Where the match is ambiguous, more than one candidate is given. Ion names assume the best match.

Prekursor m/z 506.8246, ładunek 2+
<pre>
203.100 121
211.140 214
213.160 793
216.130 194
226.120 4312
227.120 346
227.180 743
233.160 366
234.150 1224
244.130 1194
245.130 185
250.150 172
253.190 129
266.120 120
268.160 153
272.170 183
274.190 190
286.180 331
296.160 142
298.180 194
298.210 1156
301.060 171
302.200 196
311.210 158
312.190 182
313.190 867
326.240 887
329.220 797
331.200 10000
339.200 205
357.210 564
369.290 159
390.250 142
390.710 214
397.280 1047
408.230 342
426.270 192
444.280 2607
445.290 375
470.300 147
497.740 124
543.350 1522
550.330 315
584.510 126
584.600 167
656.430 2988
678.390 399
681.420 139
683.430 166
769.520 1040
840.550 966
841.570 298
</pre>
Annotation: 331.200 is y_3, 444.280 is y_4, 543.350 is y_5, 656.430 is y_6, 769.520 is y_7, 840.550 is y_8, 244.130 is b_3, 357.210 is b_4, 470.300 is b_5, 313.190 is y_3-H2O, 426.270 is y_4-H2O, 226.120 is b_3-H2O, 339.200 is b_4-H2O, 216.130 is a_3, 329.220 is a_4, 213.160 is LV internal, 298.210 is AIL internal, 397.280 is AILV internal
Interpretation: ATAILVLPSK (very strong, 99%)
Modified residues: none
Error: +1.8 ppm
Backbone bonds with an ion: 6 of 9
Protein match: Long-chain fatty acid transport protein 5 (Slc27a5, Q9ES38)
Protein's organism: Rattus norvegicus
Measured neutral mass: 1011.635 Da
Order taken from the database: A1-T2, P8-K10

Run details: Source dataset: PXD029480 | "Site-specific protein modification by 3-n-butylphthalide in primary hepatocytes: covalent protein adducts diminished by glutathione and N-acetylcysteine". The sample material stems from Rattus norvegicus. Protease: trypsin. Acquisition was done on Q Exactive HF-X.